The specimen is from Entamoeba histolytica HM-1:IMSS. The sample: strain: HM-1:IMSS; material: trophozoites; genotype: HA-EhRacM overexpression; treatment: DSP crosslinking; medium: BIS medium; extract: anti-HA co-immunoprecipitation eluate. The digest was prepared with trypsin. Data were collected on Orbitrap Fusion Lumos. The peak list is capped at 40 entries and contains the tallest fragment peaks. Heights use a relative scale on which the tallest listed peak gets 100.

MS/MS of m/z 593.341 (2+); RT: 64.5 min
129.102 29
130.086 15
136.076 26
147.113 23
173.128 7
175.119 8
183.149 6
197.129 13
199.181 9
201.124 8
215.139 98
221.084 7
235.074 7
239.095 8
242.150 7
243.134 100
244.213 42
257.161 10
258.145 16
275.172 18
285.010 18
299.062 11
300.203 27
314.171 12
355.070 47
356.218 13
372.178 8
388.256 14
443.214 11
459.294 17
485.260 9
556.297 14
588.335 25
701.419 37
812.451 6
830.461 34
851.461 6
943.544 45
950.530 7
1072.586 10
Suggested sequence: LELEIEAIQK (very strong, 99%)
Molecular formula: C53H92N12O18
Bonds covered: 9 of 9
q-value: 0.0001
Source protein: Uncharacterized protein (EHI_160980, C4M2R6)
Position in protein: 78-87
Taxon: Entamoeba histolytica
Neutral mass: 1184.667 Da
Assigned peaks:
129.102 29 y1-H2O
130.086 15 y1-NH3
136.076 26 unknown
147.113 23 y1
173.128 7 unknown
175.119 8 unknown
183.149 6 unknown
197.129 13 unknown
199.181 9 unknown
201.124 8 unknown
215.139 98 a2
221.084 7 unknown
235.074 7 unknown
239.095 8 unknown
242.150 7 internal IQ
243.134 100 b2
244.213 42 unknown
257.161 10 y2-H2O
258.145 16 y2-NH3
275.172 18 y2
285.010 18 unknown
299.062 11 unknown
300.203 27 unknown
314.171 12 internal IEA
355.070 47 unknown
356.218 13 b3
372.178 8 internal ELE
388.256 14 y3
443.214 11 internal EIEA
459.294 17 y4
485.260 9 b4
556.297 14 unknown
588.335 25 y5
701.419 37 y6
812.451 6 y7-H2O
830.461 34 y7
851.461 6 unknown
943.544 45 y8
950.530 7 unknown
1072.586 10 y9